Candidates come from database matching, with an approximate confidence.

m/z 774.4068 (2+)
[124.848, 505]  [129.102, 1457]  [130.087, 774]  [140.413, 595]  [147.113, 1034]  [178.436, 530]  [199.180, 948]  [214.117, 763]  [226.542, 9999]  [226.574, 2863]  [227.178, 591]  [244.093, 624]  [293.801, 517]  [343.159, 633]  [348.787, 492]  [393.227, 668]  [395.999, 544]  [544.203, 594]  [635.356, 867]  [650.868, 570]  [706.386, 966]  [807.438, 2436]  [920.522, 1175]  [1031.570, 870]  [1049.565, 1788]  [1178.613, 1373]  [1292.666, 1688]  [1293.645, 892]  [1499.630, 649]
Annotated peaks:
y3: 393.227
y5: 635.356
y6: 706.386
y7: 807.438
y8: 920.522
y9: 1049.565
y10: 1178.613
y11: 1292.666
y9-H2O: 1031.570
a2: 129.102
Candidate sequences:
1. GVVNEELTAEIAFR, very high, 99%
Mods: none
Calculated monoisotopic mass: 1546.7991 Da
Matched intensity: 36%
Cleavages seen: 8 of 13
Order taken from the database: G1-V3, E10-I11, A12-R14

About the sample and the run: The sample was obtained from Fervidobacterium changbaicum. Sample conditions: strain: CBS-1; genome: CP026721. Proteins were subjected to digestion with trypsin. Spectra from Orbitrap Exploris 480.